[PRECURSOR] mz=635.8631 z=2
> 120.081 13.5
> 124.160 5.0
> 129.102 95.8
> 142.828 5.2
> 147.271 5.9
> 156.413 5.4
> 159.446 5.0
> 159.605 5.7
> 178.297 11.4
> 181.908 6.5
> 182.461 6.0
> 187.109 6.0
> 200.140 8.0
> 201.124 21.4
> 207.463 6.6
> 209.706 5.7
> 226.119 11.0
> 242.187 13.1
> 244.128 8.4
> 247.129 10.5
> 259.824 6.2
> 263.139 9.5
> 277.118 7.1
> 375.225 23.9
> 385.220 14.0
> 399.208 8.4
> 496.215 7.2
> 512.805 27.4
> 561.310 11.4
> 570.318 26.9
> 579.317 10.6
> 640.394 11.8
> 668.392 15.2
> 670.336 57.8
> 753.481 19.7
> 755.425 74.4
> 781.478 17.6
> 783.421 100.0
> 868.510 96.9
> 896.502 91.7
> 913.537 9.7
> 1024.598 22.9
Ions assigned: 247.129 y2 +DL; 375.225 y3 +K; 385.220 b3 +DLR; 670.336 b6 +PGM; 783.421 b7 +I; 896.502 b8 +I; 1024.598 b9 +K; 512.805 b9 2+; 570.318 b10 2+ +D; 561.310 b10-H2O 2+; 201.124 a2; 755.425 a7; 868.510 a8; 242.187 int. IK; 244.128 int. KD; 399.208 int. PGMI
Possible peptides: {"DLRPGMIIKDL": "very strong, 99%"}
Error: +0.1 ppm
Bonds covered: 6 of 10
Source protein: Probable S-adenosylmethionine synthase 3 (sams-3, P50305)
Protein positions: 342-352
Protein's organism: Caenorhabditis elegans
Order taken from the database: D1-R3, P4-M6

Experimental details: Organism(s): Caenorhabditis elegans. Experimental condition: strain: syp-4::ha(ie29); gfp::cosa-1(meIs8); genotype: HA-tagged SYP-4, GFP-tagged COSA-1; material: meiotic nuclei from germline; time: young adult (48 hours after L1); medium: peptone-enriched nematode growth medium with E. coli OP50; treatment: bait: anti-HA antibody (SYP-4::HA); extract: anti-HA immunoprecipitation, in-gel digestion. The enzyme used for digestion was chymotrypsin.